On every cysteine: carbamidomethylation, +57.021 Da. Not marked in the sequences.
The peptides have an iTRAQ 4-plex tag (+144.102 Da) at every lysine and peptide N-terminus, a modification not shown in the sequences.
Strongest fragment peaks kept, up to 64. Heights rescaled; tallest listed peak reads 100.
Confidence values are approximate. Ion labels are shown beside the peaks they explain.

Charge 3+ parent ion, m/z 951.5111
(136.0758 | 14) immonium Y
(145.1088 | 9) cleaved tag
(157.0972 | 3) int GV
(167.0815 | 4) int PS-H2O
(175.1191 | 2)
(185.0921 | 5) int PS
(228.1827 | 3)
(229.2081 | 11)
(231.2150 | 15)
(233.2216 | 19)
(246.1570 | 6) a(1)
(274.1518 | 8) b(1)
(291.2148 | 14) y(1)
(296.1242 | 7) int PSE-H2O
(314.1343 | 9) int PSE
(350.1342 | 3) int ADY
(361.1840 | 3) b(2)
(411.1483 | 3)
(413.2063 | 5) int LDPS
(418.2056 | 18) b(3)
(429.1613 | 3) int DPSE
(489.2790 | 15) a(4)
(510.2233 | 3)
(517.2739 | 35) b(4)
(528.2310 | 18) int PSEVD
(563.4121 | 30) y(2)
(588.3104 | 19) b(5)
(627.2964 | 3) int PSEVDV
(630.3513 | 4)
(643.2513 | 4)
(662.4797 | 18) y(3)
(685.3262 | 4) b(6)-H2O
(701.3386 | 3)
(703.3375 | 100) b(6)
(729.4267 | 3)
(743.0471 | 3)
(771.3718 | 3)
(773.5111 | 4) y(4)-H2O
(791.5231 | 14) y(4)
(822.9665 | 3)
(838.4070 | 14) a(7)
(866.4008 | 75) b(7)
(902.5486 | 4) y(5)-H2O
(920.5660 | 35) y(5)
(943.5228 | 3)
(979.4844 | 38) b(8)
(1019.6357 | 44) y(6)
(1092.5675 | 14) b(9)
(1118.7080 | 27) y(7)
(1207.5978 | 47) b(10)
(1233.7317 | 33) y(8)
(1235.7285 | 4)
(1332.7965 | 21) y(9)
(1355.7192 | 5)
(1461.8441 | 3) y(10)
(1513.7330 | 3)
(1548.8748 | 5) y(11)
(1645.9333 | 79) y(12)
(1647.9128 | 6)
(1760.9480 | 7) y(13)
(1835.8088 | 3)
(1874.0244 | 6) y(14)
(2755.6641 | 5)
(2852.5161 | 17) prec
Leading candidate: ESGVADYILDPSEVDVVEEVKK 99%
Modified residues: only the fixed ones
Precursor mass error: +1.6 ppm
Matched intensity: 89%
Cleavages seen: 21 of 21
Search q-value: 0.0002
Source protein: (R,R)-butanediol dehydrogenase (budC, Q5FA46)
Position in protein: 215-236
Measured neutral mass: 2851.511 Da

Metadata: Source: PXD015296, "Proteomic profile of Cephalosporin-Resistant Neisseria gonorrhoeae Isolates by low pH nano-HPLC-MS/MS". organism=Neisseria gonorrhoeae. Recorded for this sample: material: cells; medium: GC agar; time: 20 h growth; extract: whole-cell lysate, tryptic peptides; itraq channels: reference strain ATCC 49226 (114) and three cephalosporin-resistant clinical isolates (115, 116, 117). Protein cleavage by trypsin. The mass spectrometer used for acquisition was Q Exactive.